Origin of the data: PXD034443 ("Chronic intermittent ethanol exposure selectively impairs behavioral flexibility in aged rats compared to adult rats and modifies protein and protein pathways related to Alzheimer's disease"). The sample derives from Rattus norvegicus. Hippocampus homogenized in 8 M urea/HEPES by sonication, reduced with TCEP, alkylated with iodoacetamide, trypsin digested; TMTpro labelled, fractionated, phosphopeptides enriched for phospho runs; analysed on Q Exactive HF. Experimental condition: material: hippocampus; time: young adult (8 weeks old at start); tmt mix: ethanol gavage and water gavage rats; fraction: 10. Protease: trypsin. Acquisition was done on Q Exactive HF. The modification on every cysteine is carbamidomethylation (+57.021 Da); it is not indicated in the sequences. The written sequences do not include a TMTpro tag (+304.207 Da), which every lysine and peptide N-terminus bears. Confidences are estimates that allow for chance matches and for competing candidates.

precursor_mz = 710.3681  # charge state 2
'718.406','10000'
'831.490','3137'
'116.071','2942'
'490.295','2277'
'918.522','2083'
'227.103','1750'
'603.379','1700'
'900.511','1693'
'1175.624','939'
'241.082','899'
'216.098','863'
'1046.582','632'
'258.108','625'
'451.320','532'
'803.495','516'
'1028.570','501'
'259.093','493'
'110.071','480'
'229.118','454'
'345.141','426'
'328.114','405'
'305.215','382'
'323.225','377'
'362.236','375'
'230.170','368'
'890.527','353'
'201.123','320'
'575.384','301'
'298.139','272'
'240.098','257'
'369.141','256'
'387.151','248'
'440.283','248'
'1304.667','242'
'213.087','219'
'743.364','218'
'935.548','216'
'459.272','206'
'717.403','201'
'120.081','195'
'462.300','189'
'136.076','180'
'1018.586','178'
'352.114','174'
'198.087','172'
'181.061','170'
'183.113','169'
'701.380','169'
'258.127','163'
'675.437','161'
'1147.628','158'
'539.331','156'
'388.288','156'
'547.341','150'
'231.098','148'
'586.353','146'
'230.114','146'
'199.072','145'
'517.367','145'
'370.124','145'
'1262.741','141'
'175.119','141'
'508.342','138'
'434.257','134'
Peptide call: GQLDLSQEEP
Est. probability: 99%
PTMs: only the fixed ones; Calculated monoisotopic mass: 1418.7214 Da; Precursor error: +0.2 ppm; Explained intensity: 85%; Bonds covered: 9 of 9; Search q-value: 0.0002; Organism: Rattus norvegicus; Precursor neutral mass: 1418.722 Da
Explained peaks:
116.071: y(1) +P
362.236: b(1) +G
490.295: b(2) +Q
603.379: b(3) +L
718.406: b(4) +D
831.490: b(5) +L
918.522: b(6) +S
1046.582: b(7) +Q
1175.624: b(8) +E
1304.667: b(9) +E
227.103: y(2)-H2O
586.353: b(3)-NH3
701.380: b(4)-NH3
900.511: b(6)-H2O
1028.570: b(7)-H2O
462.300: a(2)
575.384: a(3)
803.495: a(5)
890.527: a(6)
1018.586: a(7)
1147.628: a(8)
183.113: int LS-H2O
198.087: int SQ-H2O
201.123: int LS
216.098: int SQ
229.118: int LD
230.114: int QE-CO
231.098: int EE-CO
240.098: int QE-H2O
241.082: int EE-H2O
258.108: int QE
259.093: int EE
345.141: int SQE
369.141: int QEE-H2O
387.151: int QEE
305.215: whole tag